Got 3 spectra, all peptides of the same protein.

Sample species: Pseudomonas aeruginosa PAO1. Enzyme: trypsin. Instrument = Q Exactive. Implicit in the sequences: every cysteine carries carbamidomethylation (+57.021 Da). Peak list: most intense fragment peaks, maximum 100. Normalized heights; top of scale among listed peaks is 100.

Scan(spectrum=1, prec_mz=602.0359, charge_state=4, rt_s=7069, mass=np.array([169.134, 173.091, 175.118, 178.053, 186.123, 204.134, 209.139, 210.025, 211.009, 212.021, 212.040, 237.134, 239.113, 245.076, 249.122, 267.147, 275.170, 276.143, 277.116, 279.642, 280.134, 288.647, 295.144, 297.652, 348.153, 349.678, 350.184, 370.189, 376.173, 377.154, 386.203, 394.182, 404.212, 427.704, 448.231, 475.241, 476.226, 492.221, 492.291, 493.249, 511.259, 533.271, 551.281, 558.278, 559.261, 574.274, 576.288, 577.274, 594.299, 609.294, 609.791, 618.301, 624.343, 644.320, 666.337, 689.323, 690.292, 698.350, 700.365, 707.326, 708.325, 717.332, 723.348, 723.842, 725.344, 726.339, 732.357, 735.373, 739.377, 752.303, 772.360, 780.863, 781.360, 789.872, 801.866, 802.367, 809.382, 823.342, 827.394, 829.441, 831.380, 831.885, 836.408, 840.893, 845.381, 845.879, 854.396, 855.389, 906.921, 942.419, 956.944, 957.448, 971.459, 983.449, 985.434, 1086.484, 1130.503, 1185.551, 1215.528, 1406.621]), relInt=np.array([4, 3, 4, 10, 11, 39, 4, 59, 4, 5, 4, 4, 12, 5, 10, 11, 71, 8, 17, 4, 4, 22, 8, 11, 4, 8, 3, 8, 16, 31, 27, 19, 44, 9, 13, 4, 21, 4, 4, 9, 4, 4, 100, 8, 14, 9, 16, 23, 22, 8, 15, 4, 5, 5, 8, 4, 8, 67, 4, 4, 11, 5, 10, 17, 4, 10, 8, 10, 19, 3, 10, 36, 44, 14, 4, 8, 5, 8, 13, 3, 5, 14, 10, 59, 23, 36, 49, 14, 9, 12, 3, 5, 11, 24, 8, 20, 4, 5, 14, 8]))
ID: QQHVTMPARDALDDEFFEAGK (99%)
Marked peaks: y2-H2O (186.123); y2 (204.134); internal HV-CO (209.139); internal HV (237.134); b2-H2O (239.113); internal DE (245.076); internal EF-CO (249.122); internal FF-CO (267.147); y3 (275.170); y5²⁺ (276.143); internal EF (277.116); b5-H2O²⁺ (288.647); internal FF (295.144); b5²⁺ (297.652); internal FEA (348.153); y6²⁺ (349.678); b3-H2O (376.173); b3-NH3 (377.154); y4-H2O (386.203); b3 (394.182); y4 (404.212); b4-H2O (475.241); b4-NH3 (476.226); b4 (493.249); internal PARDA (511.259); y5-H2O (533.271); y5 (551.281); b10-NH3²⁺ (574.274); b5-H2O (576.288); b5-NH3 (577.274); b5 (594.299); b11-H2O²⁺ (609.294); b11-NH3²⁺ (609.791); b11²⁺ (618.301); internal PARDAL (624.343); b12-NH3²⁺ (666.337); y6 (698.350); b6-H2O (707.326); b13-H2O²⁺ (723.348); b13-NH3²⁺ (723.842); b6 (725.344); b13²⁺ (732.357); b14-H2O²⁺ (780.863); b14-NH3²⁺ (781.360); b14²⁺ (789.872); y7-H2O (809.382); y7 (827.394); y15-H2O²⁺ (831.885); y15²⁺ (840.893); b15-H2O²⁺ (845.381); b15-NH3²⁺ (845.879); b15²⁺ (854.396); y8 (942.419); y17²⁺ (956.944); y17²⁺ 13C (957.448); y20-NH3²⁺ (1130.503)

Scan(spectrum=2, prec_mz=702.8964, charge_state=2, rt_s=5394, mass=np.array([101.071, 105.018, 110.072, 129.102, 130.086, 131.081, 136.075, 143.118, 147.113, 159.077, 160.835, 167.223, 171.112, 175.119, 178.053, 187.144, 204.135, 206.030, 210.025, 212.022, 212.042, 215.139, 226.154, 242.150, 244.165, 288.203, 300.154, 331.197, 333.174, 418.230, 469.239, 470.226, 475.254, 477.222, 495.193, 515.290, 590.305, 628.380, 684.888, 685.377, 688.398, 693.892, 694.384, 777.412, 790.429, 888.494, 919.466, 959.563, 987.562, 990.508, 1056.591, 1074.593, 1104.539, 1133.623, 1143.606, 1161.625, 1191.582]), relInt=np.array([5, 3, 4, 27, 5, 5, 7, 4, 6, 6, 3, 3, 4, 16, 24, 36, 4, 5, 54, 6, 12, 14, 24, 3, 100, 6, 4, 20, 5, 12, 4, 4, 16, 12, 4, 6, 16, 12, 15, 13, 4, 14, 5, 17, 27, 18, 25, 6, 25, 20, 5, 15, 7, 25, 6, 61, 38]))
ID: SASIRIPYVSSPK (99%)
Marked peaks: y1-H2O (129.102); y1-NH3 (130.086); a2 (131.081); Imm-Y (136.075); y1 (147.113); b2 (159.077); y2-H2O (226.154); y2 (244.165); y3 (331.197); y4 (418.230); b5 (515.290); b6 (628.380); precursor-H2O²⁺ (693.892); precursor-NH3²⁺ (694.384); y7 (777.412); b8 (888.494); a9 (959.563); b9 (987.562); b10-H2O (1056.591); b10 (1074.593); b11-H2O (1143.606); b11 (1161.625)
Probably mixed in: TLSNAESLLAACR, charge 2, m/z 703.36; its peaks: y1 (175.119); b2 (215.139); y4 (477.222); y5 (590.305); y7 (790.429); y8 (919.466); y9 (990.508); y10 (1104.539); y11 (1191.582)

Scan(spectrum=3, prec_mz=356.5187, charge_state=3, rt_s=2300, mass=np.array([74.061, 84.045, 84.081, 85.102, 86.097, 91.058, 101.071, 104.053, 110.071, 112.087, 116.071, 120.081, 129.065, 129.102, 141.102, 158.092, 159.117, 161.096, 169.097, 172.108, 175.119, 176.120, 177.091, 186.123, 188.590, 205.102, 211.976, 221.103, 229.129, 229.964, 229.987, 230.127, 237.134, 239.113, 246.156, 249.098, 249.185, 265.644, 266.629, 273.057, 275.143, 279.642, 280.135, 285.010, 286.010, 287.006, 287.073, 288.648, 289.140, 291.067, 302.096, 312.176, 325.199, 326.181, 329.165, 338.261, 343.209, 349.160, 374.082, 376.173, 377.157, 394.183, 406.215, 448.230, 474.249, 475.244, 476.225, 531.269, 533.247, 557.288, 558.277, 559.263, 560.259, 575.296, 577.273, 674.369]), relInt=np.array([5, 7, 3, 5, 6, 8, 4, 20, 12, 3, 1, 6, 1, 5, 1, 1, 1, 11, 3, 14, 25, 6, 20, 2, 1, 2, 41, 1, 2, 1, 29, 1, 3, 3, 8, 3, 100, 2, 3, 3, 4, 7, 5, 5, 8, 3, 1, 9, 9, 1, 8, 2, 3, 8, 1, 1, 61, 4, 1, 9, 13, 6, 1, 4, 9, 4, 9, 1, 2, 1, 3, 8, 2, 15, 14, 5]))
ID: QQHVTMPAR (99%)
Marked peaks: Imm-T (74.061); Imm-Q-NH3 (84.045); a1 (101.071); Imm-M (104.053); Imm-H (110.071); Imm-R-NH3 (112.087); internal PA-CO (141.102); y1-NH3 (158.092); internal PA (169.097); y3²⁺ (172.108); y1 (175.119); b3-H2O²⁺ (188.590); a2 (229.129); internal HV (237.134); b2-H2O (239.113); y2 (246.156); b5-H2O²⁺ (288.648); b5-NH3²⁺ (289.140); y3-H2O (325.199); y3-NH3 (326.181); y3 (343.209); b3-H2O (376.173); b3-NH3 (377.157); b3 (394.183); y7²⁺ (406.215); y4 (474.249); b4-H2O (475.244); b4-NH3 (476.225); y5-H2O (557.288); y5 (575.296); b5-NH3 (577.273); y6 (674.369)

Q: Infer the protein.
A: Glutamine synthetase (glnA, Q9HU65).

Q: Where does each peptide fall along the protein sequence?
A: QQHVTMPAR (28-36), QQHVTMPARDALDDEFFEAGK (28-48), SASIRIPYVSSPK (341-353).

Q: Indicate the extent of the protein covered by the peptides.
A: 7% of the sequence (34 out of 469 residues).